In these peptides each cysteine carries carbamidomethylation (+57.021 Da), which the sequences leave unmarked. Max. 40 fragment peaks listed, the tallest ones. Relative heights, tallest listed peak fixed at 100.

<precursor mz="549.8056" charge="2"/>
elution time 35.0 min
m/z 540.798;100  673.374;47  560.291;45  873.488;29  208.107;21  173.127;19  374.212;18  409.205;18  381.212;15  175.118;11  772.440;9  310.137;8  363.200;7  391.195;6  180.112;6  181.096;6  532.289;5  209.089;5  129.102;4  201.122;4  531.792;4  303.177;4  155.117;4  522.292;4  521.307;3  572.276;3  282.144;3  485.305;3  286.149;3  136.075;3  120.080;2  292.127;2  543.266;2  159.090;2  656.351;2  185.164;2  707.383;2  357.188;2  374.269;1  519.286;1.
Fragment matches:
- y(1) +R, 175.118
- y(2) +Q, 303.177
- y(3) +A, 374.212
- y(4) +W, 560.291
- y(5) +L, 673.374
- y(6) +V, 772.440
- y(7) +T, 873.488
- y(2)-NH3, 286.149
- y(3)-NH3, 357.188
- y(4)-NH3, 543.266
- y(5)-NH3, 656.351
- b(2)-H2O, 208.107
- b(2)-NH3, 209.089
- b(3)-NH3, 310.137
- b(4)-NH3, 409.205
- b(5)-H2O, 521.307
- b(5)-NH3, 522.292
- b(6)-H2O, 707.383
- p-H2O^2, 540.798
- internal TV-CO, 173.127
- internal TV, 201.122
- imm W, 159.090
Rank 1: QPTVLWAQR [high]
Modified residues: none
Chemical formula: C50H79N15O13
Error: -1.4 ppm
Explained intensity: 82%
Bonds covered: 7 of 8
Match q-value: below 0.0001
From protein: Co-chaperone protein daf-41 (daf-41, Q23280)
Location: 4-12
Taxon: Caenorhabditis elegans

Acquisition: Species sampled: Caenorhabditis elegans. Conditions of this sample: material: embryos; treatment: heat stress (26 °C); extract: GFP-Trap immunoprecipitation. The proteins were cleaved with trypsin. Spectra were acquired by HCD fragmentation; the instrument was Orbitrap Exploris 480.